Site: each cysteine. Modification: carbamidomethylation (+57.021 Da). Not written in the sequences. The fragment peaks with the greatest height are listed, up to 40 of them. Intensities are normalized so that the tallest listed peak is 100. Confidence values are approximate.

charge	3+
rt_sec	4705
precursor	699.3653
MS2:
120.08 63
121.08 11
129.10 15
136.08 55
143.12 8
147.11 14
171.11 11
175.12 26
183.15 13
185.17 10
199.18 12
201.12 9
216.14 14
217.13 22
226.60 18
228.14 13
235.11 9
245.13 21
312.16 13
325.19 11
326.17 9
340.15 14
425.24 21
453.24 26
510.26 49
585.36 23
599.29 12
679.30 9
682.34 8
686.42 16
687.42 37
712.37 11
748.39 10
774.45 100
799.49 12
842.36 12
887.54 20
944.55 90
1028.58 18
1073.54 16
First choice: VQQYCYLLNDLTPDLLK
Confidence: firm
Modified residues: only the fixed ones
Molecular formula: C95H150N22O29S
Calculated mass: 2095.0660 Da
Precursor mass error: +3.9 ppm
Matched intensity: 21%
Measured neutral mass: 2095.074 Da
Order not shown by the fragments: V1-Q2, Q3-C5, N9-D10, P13-L16
Marked peaks:
m/z 129.10: y1-H2O
m/z 136.08: Imm-Y
m/z 147.11: y1
m/z 228.14: b2
m/z 585.36: y5
m/z 679.30: b5
m/z 686.42: y6
m/z 799.49: y7
m/z 842.36: b6
m/z 1028.58: y9

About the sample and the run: Species sampled: Arabidopsis thaliana. Thylakoid proteins reduced (TCEP), alkylated (iodoacetamide), trypsin in-solution digest, C18 desalting; nano-LC (Ultimate 3000, PepMap C18) on Orbitrap Exploris 240 with a long acetonitrile gradient; 15N metabolic labelling for turnover. Protease for the digest: trypsin. MS/MS on Orbitrap Exploris 240, fragmentation by HCD.